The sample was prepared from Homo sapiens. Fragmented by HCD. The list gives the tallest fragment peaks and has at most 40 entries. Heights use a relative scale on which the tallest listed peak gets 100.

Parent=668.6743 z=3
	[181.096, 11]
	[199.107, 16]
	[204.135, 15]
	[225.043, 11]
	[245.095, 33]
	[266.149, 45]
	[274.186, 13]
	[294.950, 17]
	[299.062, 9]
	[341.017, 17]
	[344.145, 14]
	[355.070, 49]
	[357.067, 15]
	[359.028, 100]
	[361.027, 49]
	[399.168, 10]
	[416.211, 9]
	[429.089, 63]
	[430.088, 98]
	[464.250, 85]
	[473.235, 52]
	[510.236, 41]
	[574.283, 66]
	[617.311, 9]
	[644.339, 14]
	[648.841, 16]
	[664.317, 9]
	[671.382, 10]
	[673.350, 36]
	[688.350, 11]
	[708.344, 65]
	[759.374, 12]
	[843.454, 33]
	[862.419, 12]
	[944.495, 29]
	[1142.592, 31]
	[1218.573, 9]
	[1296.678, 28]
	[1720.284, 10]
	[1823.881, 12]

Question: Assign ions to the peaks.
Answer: 204.14 = y2 +GK, 416.21 = y4 +PD, 473.24 = y5 +G, 574.28 = y6 +T, 673.35 = y7 +V, 843.45 = y9 +GL, 944.50 = y10 +T, 1142.59 = y12 +PT, 1296.68 = y14 +PG, 648.84 = y14++, 199.11 = b2 +PT, 464.25 = b5 +PPA, 708.34 = b7 +PM[Oxidation], 862.42 = b9 +PG, 1218.57 = b13, 181.10 = b2-H2O, 644.34 = b7-CH4SO, 245.10 = internal-PM[Oxidation], 266.15 = internal-PPA, 399.17 = internal-PM[Oxidation]PG, 510.24 = internal-PPAPM[Oxidation]

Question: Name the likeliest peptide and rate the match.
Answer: {"PTPPAPM[Oxidation]PGPTTGLVTGPDGK": "99%"}